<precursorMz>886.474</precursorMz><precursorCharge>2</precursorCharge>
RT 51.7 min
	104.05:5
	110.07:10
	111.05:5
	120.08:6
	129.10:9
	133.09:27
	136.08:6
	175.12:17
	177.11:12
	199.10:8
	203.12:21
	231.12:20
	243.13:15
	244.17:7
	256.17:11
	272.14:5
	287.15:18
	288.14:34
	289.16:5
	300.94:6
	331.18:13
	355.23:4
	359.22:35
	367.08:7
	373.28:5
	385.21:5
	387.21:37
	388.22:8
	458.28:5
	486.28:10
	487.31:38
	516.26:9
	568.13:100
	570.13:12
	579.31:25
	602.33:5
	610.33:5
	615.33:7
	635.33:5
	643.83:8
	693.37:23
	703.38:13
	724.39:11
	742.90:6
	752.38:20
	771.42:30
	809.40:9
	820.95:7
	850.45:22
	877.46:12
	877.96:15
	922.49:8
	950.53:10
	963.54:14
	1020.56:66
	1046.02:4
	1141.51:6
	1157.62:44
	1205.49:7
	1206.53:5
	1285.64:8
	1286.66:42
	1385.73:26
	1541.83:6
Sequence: MVGVVEHGLFTDVVNR, 0.99
Mods: none
Theoretical neutral mass: 1770.9087 Da
Explained intensity: 69%
Measured neutral mass: 1770.933 Da
Residues the ladder does not order: none
Ion assignments:
	104.05:5 (Imm-M)
	110.07:10 (Imm-H)
	111.05:5 (unknown)
	120.08:6 (Imm-F)
	129.10:9 (unknown)
	133.09:27 (unknown)
	136.08:6 (unknown)
	175.12:17 (y1)
	177.11:12 (unknown)
	199.10:8 (unknown)
	203.12:21 (a2)
	231.12:20 (b2)
	243.13:15 (unknown)
	244.17:7 (unknown)
	256.17:11 (VGV internal)
	272.14:5 (y2-NH3)
	287.15:18 (unknown)
	288.14:34 (b3)
	289.16:5 (y2)
	300.94:6 (unknown)
	331.18:13 (unknown)
	355.23:4 (unknown)
	359.22:35 (a4)
	367.08:7 (unknown)
	373.28:5 (unknown)
	385.21:5 (GVVE internal)
	387.21:37 (b4)
	388.22:8 (unknown)
	458.28:5 (a5)
	486.28:10 (b5)
	487.31:38 (y4)
	516.26:9 (unknown)
	568.13:100 (unknown)
	570.13:12 (unknown)
	579.31:25 (y10(2+))
	602.33:5 (y5)
	610.33:5 (unknown)
	615.33:7 (b6)
	635.33:5 (unknown)
	643.83:8 (y11(2+))
	693.37:23 (y12(2+))
	703.38:13 (y6)
	724.39:11 (a7)
	742.90:6 (y13(2+))
	752.38:20 (b7)
	771.42:30 (y14(2+))
	809.40:9 (b8)
	820.95:7 (y15(2+))
	850.45:22 (y7)
	877.46:12 (precursor-H2O(2+))
	877.96:15 (precursor-NH3(2+))
	922.49:8 (b9)
	950.53:10 (unknown)
	963.54:14 (y8)
	1020.56:66 (y9)
	1046.02:4 (unknown)
	1141.51:6 (unknown)
	1157.62:44 (y10)
	1205.49:7 (unknown)
	1206.53:5 (unknown)
	1285.64:8 (b12)
	1286.66:42 (y11)
	1385.73:26 (y12)
	1541.83:6 (y14)

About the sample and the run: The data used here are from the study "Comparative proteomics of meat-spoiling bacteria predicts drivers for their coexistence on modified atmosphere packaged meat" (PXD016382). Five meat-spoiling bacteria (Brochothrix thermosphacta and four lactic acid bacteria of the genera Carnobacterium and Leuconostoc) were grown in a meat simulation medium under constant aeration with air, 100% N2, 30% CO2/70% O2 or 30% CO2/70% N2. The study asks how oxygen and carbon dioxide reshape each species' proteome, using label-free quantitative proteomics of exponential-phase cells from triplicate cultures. Sample conditions: material: bacterial cells; medium: meat simulation medium; time: exponential growth phase. For digestion, trypsin was used. Instrument = Q Exactive HF-X; fragmentation = HCD.